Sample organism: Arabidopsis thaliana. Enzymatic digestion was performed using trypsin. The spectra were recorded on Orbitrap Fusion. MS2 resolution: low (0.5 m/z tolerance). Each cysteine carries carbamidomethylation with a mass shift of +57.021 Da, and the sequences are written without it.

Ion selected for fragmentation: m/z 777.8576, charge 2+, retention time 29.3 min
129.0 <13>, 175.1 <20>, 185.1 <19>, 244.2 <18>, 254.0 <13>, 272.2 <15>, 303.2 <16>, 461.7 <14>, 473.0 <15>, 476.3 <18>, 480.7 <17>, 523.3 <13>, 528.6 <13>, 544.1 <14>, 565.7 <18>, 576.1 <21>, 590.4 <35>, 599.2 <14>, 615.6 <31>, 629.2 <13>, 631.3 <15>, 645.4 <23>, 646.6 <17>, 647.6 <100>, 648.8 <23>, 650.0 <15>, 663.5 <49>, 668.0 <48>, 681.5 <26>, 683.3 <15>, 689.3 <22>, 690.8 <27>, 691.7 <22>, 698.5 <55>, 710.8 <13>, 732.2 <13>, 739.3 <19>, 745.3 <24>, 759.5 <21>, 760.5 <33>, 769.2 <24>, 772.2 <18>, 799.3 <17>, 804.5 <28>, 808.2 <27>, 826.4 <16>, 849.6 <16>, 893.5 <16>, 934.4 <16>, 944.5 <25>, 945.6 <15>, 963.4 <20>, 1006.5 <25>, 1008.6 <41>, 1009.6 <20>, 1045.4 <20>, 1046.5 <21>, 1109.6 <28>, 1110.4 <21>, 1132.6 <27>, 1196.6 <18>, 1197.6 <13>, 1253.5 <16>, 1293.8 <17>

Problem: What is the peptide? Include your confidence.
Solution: SSSPSTGM(ox)DVNSTLR, near certain, 99%

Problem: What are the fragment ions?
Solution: b2 or y1 at 175.1; b3-H2O at 244.2; y4 at 476.3; y5 at 590.4; y12^2+ at 647.6; y7 at 804.5; y9 at 1008.6; y9 iso1 at 1009.6; y10 at 1109.6; y10 iso1 at 1110.4; y11 at 1196.6; y11 iso1 at 1197.6